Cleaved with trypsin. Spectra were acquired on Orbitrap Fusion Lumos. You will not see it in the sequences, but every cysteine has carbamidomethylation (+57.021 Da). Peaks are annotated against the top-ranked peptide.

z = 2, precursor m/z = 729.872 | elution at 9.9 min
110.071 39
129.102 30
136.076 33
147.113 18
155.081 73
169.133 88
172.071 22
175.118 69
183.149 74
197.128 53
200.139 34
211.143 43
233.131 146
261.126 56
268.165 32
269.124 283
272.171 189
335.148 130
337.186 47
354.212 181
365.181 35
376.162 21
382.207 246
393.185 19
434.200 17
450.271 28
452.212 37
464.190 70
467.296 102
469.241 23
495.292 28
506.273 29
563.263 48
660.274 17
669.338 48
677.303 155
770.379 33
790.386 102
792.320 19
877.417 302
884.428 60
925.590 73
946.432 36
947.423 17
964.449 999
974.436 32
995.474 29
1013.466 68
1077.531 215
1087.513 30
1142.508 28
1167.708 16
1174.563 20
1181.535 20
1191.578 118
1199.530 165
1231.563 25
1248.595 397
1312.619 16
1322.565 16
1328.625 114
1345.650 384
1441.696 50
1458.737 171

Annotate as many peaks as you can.
* 175.118 = y1 +R
* 335.148 = y2 +C
* 464.190 = y3 +E
* 563.263 = y4 +V
* 677.303 = y5 +N
* 790.386 = y6 +L
* 877.417 = y7 +S
* 964.449 = y8 +S
* 1077.531 = y9 +I
* 1191.578 = y10 +N
* 1248.595 = y11 +G
* 1345.650 = y12 +P
* 211.143 = b2 +LP
* 268.165 = b3 +G
* 382.207 = b4 +N
* 495.292 = b5 +I
* 660.274 = y5-NH3
* 946.432 = y8-H2O
* 947.423 = y8-NH3
* 1231.563 = y11-NH3
* 1328.625 = y12-NH3
* 365.181 = b4-NH3
* 183.149 = a2
* 354.212 = a4
* 467.296 = a5
* 1458.737 = parent
* 155.081 = internal PG
* 172.071 = internal GN
* 269.124 = internal PGN
* 469.241 = internal PGNIS

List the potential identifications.
LPGNISSLNVECR, 99%

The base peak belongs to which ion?
You are looking at y8 at m/z 964.449, which corresponds to the last 8 residues (SSLNVECR), charge 1+.

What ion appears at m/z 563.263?
m/z 563.263 is assigned as y4, that is, the last 4 residues (VECR), charge 1+.